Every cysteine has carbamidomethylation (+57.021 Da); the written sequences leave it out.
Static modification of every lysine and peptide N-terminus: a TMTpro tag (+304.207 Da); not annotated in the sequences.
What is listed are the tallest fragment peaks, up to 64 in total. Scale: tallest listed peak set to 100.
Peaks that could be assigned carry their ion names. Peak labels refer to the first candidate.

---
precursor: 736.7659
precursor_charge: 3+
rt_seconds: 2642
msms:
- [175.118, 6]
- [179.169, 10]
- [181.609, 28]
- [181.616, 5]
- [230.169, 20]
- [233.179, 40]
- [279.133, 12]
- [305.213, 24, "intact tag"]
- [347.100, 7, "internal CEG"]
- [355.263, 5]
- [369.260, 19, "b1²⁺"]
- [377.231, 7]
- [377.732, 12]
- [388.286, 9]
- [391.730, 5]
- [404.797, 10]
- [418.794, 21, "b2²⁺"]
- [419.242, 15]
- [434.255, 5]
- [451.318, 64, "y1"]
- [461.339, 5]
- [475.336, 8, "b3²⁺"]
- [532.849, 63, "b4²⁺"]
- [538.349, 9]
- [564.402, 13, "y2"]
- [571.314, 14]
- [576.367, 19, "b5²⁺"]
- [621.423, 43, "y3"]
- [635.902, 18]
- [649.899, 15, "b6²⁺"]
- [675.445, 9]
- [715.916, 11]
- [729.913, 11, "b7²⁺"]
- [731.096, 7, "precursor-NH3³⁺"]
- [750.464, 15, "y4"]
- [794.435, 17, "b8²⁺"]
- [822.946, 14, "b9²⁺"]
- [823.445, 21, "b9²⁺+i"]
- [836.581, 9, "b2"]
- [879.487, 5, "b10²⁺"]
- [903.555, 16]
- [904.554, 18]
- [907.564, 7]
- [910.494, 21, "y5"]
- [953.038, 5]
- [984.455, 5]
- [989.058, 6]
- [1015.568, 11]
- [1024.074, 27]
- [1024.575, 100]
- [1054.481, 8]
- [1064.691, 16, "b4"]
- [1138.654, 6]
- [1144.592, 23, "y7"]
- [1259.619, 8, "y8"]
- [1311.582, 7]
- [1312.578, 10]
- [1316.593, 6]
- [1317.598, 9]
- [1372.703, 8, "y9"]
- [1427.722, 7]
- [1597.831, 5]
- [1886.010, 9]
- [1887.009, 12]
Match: KVLDSFCEGLK (confidence 0.99)
Calculated mass: 2207.2806 Da; Precursor error: -2.1 ppm; Backbone bonds with an ion: 10 of 10; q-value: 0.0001; Protein match: Hemoglobin fetal subunit beta (P02081); Protein positions: 65-75; Order taken from the database: none

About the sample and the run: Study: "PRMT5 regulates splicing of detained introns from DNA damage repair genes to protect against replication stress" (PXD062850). This sample is of Homo sapiens origin. The sample: material: Merkel cell carcinoma cells. Enzyme used for proteolysis: trypsin. Instrument: Orbitrap Eclipse (fragmentation by HCD).